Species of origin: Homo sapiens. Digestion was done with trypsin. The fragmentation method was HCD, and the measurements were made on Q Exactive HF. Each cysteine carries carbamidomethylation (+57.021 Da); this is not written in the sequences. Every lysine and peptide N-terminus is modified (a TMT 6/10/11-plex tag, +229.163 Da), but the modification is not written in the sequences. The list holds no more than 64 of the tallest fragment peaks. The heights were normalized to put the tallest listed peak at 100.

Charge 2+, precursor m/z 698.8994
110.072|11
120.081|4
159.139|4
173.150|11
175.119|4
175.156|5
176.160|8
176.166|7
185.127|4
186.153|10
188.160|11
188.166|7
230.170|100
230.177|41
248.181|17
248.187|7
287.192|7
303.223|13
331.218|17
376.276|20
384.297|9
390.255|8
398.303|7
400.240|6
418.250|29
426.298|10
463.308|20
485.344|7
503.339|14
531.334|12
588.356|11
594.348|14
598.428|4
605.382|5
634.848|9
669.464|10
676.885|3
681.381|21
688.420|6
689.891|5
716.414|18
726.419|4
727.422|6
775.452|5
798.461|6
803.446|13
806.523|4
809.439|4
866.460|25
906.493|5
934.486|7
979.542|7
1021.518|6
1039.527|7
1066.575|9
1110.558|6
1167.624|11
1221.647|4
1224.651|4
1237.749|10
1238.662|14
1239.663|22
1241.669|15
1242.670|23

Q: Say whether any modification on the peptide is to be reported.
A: No, there is none to report.

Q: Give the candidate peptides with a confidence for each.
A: {"TSLGQSMSK": "confident, 99%"}

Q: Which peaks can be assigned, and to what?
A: 230.170 [whole tag]; 418.250 [b2]; 866.460 [y6]; 681.381 [y4]; 463.308 [y2]; 376.276 [y1]; 716.414 [b5]; 331.218 [b1]; 594.348 [y3]; 503.339 [a3]; 303.223 [a1]; 803.446 [b6]; 531.334 [b3]; 588.356 [b4]; 1066.575 [y8]; 390.255 [a2]; 934.486 [b7]; 979.542 [y7]; 1021.518 [b8]; 688.420 [a5]; 400.240 [b2-H2O]; 689.891 [p-H2O++]; 906.493 [a7]; 775.452 [a6]; 809.439 [y5]

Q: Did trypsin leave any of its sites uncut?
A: Zero.

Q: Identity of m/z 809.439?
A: The peak at m/z 809.439 is assigned to y5, which represents the last 5 residues (QSMSK), charge 1+.